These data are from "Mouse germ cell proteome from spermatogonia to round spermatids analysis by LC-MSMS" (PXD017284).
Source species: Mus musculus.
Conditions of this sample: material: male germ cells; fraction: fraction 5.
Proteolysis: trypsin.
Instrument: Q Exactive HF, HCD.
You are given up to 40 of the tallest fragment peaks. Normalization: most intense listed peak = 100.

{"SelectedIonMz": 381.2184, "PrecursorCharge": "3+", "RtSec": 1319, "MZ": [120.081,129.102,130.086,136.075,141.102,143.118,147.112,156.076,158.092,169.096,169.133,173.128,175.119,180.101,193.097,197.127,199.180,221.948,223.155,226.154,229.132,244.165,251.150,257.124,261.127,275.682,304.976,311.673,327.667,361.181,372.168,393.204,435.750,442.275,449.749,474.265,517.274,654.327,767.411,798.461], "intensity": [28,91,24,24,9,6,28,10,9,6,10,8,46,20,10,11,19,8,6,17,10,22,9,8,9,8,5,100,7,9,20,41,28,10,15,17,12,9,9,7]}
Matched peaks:
- y1, 147.112
- y2, 244.165
- b5²⁺, 311.673
- b6²⁺, 393.204
- b7²⁺, 449.749
- y1-H2O, 129.102
- y1-NH3, 130.086
- y2-H2O, 226.154
- imm(Y), 136.075
Candidate: RRPPDYIPK [99%]
Theoretical neutral mass: 1140.6404 Da
Error: -6.1 ppm
Backbone bonds with an ion: 4 of 8
Source protein: Afadin (Afdn, Q9QZQ1)
Position in protein: 345-353
Order not fixed by the main ion series: R1-D5